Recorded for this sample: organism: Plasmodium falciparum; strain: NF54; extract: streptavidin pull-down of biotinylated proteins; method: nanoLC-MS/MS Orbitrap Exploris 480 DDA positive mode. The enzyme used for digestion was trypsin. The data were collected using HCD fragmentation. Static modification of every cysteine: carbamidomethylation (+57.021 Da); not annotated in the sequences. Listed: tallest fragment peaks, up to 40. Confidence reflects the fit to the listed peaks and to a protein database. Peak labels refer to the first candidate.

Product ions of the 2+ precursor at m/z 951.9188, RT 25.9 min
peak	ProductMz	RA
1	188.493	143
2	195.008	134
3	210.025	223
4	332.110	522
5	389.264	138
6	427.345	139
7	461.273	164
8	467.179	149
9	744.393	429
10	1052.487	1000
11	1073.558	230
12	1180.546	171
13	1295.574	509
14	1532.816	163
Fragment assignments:
  332.110 b3
  1052.487 y8
  1180.546 y9
  1295.574 y10
Proposed peptide: TDDYLDQPCYETINR, fairly high
Elemental formula: C80H119N21O31S | Calculated monoisotopic mass: 1901.8102 Da | Mass error: +6.8 ppm | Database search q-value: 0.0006